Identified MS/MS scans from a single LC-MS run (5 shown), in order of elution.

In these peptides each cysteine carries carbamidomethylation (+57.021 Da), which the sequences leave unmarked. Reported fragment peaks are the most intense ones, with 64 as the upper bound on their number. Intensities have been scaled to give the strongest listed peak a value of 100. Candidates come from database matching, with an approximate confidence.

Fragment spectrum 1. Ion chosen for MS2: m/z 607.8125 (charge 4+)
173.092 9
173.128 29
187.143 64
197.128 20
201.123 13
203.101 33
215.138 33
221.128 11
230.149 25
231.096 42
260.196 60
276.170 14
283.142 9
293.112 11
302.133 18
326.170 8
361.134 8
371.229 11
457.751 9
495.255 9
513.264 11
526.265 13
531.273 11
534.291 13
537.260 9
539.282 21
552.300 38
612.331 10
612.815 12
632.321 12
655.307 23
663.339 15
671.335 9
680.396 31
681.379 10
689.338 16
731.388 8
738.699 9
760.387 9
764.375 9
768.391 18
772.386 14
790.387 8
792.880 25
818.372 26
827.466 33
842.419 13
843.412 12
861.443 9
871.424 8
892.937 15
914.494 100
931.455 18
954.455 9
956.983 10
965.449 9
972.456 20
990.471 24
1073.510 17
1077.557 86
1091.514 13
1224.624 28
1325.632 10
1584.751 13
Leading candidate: ITEATKTVGSDTFYSFKYEIK
Chance of being right: 0.99
Fragment ions:
- y2, 260.196
- y4, 552.300
- y5, 680.396
- y6, 827.466
- y7, 914.494
- y7^2, 457.751
- y8, 1077.557
- y8^2, 539.282
- y9, 1224.624
- y9^2, 612.815
- y10^2, 663.339
- y12^2, 764.375
- y13, 1584.751
- y13^2, 792.880
- y14^2, 842.419
- y15^2, 892.937
- y16^2, 956.983
- y19^3, 738.699
- y20^3, 772.386
- b2, 215.138
- y3-H2O, 371.229
- y4-H2O, 534.291
- b2-H2O, 197.128
- b3-H2O, 326.170
- a2, 187.143
- internal AT, 173.092
- internal TV-CO, 173.128
- internal TV, 201.123
- internal TE-CO, 203.101
- internal TK, 230.149
- internal TE, 231.096
- internal FK, 276.170
- internal YE, 293.112
- internal TEA, 302.133
- internal GSDT, 361.134
- internal YSFK, 526.265

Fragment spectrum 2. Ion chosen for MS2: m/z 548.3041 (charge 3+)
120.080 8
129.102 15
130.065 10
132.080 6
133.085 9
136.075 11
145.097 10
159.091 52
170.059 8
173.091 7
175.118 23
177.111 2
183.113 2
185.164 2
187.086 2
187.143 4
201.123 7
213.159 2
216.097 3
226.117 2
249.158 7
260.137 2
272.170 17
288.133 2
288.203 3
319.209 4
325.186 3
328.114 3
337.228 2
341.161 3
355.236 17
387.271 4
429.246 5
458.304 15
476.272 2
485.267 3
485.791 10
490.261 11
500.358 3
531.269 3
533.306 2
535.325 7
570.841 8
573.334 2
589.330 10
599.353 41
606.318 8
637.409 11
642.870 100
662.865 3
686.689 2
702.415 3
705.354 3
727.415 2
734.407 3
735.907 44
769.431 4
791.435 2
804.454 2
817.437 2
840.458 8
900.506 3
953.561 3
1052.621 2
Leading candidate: ATWSGAVLAGRDAVLR
Chance of being right: 0.99
Fragment ions:
- y1, 175.118
- y2, 288.203
- y3, 387.271
- y4, 458.304
- y5, 573.334
- y8^2, 429.246
- y9^2, 485.791
- y10^2, 535.325
- y11^2, 570.841
- y12^2, 599.353
- y13^2, 642.870
- y14^2, 735.907
- b2, 173.091
- y7-NH3, 769.431
- y8-NH3, 840.458
- y9-NH3, 953.561
- y10-NH3, 1052.621
- b3-H2O, 341.161
- a2, 145.097
- internal VL-CO, 185.164
- internal VL, 213.159
- internal SGA, 216.097
- internal TW-CO, 260.137
- internal TW, 288.133
- immonium W, 159.091

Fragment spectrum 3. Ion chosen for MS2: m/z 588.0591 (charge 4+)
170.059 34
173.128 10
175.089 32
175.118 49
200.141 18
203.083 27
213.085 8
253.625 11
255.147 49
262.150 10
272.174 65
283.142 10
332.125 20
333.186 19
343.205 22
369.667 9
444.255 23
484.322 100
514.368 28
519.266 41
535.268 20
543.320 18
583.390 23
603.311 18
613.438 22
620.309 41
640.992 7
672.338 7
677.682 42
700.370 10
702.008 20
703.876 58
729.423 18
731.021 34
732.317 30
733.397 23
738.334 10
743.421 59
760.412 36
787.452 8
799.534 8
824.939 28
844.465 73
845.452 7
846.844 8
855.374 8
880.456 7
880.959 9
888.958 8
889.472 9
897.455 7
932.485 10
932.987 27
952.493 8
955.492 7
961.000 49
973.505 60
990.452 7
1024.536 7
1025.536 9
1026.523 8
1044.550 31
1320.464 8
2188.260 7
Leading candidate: WLQGSQELPREKYLTWASR isolated at M+1
Chance of being right: 0.90
Fragment ions:
- y1, 175.118
- y2, 262.150
- y3, 333.186
- y4, 519.266
- y5, 620.309
- y6, 733.397
- y8, 1024.536
- y11^2, 703.876
- y12^2, 760.412
- y13^2, 824.939
- y14^2, 888.958
- y15^2, 932.485
- y16^2, 961.000
- y16^3, 640.992
- y14-NH3^2, 880.456
- y16-NH3^2, 952.493
- a2, 272.174
- y14-NH3^2 M+1, 880.959
- y15^2 M+1, 932.987
- y8 M+1, 1025.536

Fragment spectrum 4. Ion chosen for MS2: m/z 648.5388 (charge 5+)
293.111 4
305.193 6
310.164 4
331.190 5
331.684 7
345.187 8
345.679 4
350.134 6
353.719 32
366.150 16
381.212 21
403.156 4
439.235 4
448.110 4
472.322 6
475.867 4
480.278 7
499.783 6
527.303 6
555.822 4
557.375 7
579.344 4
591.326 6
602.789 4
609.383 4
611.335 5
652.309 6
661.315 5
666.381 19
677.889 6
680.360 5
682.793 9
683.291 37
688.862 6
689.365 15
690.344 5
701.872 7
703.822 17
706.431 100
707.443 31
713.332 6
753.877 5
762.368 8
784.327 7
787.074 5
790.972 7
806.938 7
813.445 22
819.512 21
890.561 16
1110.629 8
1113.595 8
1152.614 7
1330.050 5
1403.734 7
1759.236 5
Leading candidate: (carb)-TTGIVMDSGDGVTHIVPIYEGYALPHAILR
Chance of being right: 0.90
Fragment ions:
- y4, 472.322
- y5, 609.383
- y5^2, 305.193
- y6, 706.431
- y6^2, 353.719
- y7, 819.512
- y8, 890.561
- y9^2, 527.303
- y10, 1110.629
- y10^2, 555.822
- y12^2, 701.872
- y14^2, 806.938
- y11-H2O^2, 611.335
- internal YEG, 350.134

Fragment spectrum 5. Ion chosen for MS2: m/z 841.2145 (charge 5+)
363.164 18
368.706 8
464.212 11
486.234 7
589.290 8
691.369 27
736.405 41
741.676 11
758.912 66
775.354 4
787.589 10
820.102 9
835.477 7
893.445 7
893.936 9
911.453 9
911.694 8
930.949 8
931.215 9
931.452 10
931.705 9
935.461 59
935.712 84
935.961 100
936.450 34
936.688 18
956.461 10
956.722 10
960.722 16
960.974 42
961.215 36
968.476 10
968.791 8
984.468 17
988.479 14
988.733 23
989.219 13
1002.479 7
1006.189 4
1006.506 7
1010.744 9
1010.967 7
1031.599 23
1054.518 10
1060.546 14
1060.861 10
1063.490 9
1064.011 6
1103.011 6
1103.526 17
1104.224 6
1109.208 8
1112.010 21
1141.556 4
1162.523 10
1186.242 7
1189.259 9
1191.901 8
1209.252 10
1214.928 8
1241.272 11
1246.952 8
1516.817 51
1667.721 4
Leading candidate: YAQTPANMFYIVACDNRDQRRDPPQYPVVPVHLDR
Chance of being right: 0.90
Fragment ions:
- y6, 736.405
- y6^2, 368.706
- y7, 835.477
- y9, 1031.599
- y13, 1516.817
- y13^2, 758.912
- y17^3, 691.369
- y22^3, 911.453
- y27^3, 1109.208
- y31^3, 1246.952
- b3, 363.164
- b4, 464.212
- internal PPQY, 486.234

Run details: Sample from Homo sapiens. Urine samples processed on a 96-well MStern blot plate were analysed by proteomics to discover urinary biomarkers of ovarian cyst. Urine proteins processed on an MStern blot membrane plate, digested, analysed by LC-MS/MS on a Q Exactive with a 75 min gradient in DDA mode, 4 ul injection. Protease used: trypsin. These are HCD spectra.